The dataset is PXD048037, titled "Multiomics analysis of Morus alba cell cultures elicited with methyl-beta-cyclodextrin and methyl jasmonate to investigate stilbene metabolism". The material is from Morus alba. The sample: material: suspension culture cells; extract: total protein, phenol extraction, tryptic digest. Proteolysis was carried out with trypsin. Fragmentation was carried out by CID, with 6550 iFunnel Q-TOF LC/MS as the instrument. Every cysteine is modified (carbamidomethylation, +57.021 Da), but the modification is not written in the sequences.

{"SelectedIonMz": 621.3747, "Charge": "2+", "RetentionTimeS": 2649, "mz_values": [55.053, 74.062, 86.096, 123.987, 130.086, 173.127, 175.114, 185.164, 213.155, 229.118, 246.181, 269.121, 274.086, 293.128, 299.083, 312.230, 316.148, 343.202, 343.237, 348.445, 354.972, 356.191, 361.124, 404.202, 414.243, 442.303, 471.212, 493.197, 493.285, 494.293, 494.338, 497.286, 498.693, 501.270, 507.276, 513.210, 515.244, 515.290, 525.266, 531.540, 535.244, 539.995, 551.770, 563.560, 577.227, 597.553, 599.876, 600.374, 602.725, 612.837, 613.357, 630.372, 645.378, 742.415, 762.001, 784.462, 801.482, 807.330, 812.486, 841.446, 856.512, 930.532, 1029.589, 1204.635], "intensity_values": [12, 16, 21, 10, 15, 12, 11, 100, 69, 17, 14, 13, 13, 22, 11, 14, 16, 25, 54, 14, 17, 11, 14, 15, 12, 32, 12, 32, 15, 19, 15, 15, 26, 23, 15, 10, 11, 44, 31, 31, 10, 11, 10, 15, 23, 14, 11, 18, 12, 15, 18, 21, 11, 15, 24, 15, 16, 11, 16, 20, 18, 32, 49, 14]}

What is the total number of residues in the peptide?
Residue count: 11.

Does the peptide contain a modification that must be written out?
Yes, it has carbamylation on K5.

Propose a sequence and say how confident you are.
1. IVVEK(carb)STVPVK | 0.90

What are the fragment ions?
246.18 -> y2; 343.24 -> y3; 442.30 -> y4; 630.37 -> y6; 801.48 -> y7; 930.53 -> y8; 1029.59 -> y9; 312.23 -> b3; 130.09 -> y1-NH3; 613.36 -> y6-NH3; 784.46 -> y7-NH3; 185.16 -> a2; 86.10 -> imm L/I